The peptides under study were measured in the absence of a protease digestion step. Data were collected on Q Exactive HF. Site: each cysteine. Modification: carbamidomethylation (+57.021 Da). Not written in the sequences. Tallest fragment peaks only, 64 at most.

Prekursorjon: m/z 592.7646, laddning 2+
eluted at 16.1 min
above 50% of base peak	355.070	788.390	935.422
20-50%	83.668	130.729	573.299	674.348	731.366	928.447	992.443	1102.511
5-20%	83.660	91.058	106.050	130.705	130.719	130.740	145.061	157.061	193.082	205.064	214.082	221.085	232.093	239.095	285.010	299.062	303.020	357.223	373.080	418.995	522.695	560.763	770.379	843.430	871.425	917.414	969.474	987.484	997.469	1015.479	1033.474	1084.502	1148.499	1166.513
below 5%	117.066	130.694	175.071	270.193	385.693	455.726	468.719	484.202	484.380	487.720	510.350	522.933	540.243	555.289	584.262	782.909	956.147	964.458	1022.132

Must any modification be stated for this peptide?
Yes. Reportable: oxidation on M9.

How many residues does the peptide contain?
It has 12 residues.

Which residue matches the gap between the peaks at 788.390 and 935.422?
Delta = 147.032; match: methionine (M) with oxidation (residue mass 147.035).

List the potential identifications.
RLSSETGGM[Oxidation]GSS (99%)

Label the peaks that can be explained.
788.39 -> b8, 935.42 -> b9, 992.44 -> b10, 928.45 -> b10-CH4SO, 674.35 -> b6, 573.30 -> b5, 731.37 -> b7, 1015.48 -> b11-CH4SO, 917.41 -> b9-H2O, 560.76 -> p-CH4SO++, 232.09 -> y3-H2O, 193.08 -> y2, 871.43 -> b9-CH4SO, 106.05 -> y1, 770.38 -> b8-H2O, 357.22 -> b3, 175.07 -> y2-H2O, 487.72 -> b10-H2O++, 270.19 -> b2, 385.69 -> b8-H2O++, 540.24 -> b11++, 964.46 -> a10, 555.29 -> b5-H2O